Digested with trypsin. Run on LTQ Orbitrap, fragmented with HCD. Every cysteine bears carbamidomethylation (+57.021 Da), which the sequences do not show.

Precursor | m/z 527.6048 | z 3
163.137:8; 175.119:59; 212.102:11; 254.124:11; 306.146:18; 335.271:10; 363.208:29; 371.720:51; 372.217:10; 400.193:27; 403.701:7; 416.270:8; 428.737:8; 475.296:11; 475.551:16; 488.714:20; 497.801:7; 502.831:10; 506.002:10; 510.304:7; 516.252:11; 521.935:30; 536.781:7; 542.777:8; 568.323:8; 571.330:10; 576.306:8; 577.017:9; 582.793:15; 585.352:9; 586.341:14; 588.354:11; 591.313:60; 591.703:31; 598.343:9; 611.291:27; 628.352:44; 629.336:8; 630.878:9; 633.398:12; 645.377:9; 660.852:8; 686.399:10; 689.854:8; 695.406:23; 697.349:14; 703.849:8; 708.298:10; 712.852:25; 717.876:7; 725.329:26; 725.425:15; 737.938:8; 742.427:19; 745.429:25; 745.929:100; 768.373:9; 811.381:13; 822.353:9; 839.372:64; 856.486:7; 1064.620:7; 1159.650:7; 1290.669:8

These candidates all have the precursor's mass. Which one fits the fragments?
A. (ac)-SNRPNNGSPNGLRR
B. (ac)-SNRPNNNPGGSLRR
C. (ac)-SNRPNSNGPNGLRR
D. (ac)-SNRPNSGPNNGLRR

B

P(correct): 99%
Interpreted peaks: 175.12 [y1], 588.35 [y5], 645.38 [y6], 742.43 [y7], 371.72 [y7^2+], 856.49 [y8], 428.74 [y8^2+], 542.78 [y10^2+], 591.31 [y11^2+], 400.19 [b3], 611.29 [b5], 306.15 [b5^2+], 725.33 [b6], 839.37 [b7], 703.85 [b13^2+], 571.33 [y5-NH3], 628.35 [y6-NH3], 363.21 [y7-NH3^2+], 582.79 [y11-NH3^2+], 660.85 [y12-NH3^2+], 717.88 [y13-NH3^2+], 708.30 [b6-NH3], 822.35 [b7-NH3], 488.71 [b9-NH3^2+], 811.38 [a7], 521.94 [precursor-NH3^3+], 212.10 [internal-PN]